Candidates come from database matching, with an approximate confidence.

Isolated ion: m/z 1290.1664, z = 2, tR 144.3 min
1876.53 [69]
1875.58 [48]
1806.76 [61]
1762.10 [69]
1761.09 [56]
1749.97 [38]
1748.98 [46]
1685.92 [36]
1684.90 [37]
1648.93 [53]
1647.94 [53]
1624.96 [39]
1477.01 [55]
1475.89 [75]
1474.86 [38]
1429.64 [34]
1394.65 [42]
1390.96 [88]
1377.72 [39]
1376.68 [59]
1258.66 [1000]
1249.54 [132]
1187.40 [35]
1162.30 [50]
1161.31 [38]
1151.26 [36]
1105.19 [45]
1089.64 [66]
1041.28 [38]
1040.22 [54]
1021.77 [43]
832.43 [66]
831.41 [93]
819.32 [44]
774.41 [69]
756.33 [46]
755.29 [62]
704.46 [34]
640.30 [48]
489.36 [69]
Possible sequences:
  (+229.16)-EAEPHYMVLEYVDLGDLK(+229.16) - 0.60
Ions assigned:
1876.53 [69] <?>
1875.58 [48] <?>
1806.76 [61] <?>
1762.10 [69] <?>
1761.09 [56] <?>
1749.97 [38] <?>
1748.98 [46] <?>
1685.92 [36] <?>
1684.90 [37] <?>
1648.93 [53] <?>
1647.94 [53] <?>
1624.96 [39] <?>
1477.01 [55] <y11-NH3 M+1>
1475.89 [75] <y11-NH3>
1474.86 [38] <y11-H2O>
1429.64 [34] <?>
1394.65 [42] <?>
1390.96 [88] <?>
1377.72 [39] <y10-NH3 M+1>
1376.68 [59] <y10-NH3>
1258.66 [1000] <?>
1249.54 [132] <?>
1187.40 [35] <?>
1162.30 [50] <?>
1161.31 [38] <?>
1151.26 [36] <?>
1105.19 [45] <?>
1089.64 [66] <?>
1041.28 [38] <?>
1040.22 [54] <?>
1021.77 [43] <?>
832.43 [66] <?>
831.41 [93] <?>
819.32 [44] <?>
774.41 [69] <y5>
756.33 [46] <?>
755.29 [62] <?>
704.46 [34] <?>
640.30 [48] <?>
489.36 [69] <y2>

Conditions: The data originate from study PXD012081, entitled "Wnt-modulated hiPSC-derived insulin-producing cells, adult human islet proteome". The sample derives from Homo sapiens. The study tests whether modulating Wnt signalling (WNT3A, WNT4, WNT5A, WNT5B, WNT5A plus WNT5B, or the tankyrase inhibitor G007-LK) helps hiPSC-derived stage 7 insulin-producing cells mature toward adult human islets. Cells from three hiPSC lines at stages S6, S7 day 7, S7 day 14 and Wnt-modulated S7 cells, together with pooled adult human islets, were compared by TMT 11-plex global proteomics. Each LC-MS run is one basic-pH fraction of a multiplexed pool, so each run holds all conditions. The sample: run type: fraction series; material: hiPSC-derived pancreatic endocrine cells and adult pancreatic islets (mixed in TMT pool); extract: basic pH reversed-phase peptide fraction. The proteins underwent trypsin digestion. Data were collected with CID fragmentation on Orbitrap Fusion. Low-resolution MS/MS; allow 0.5 m/z on fragment masses.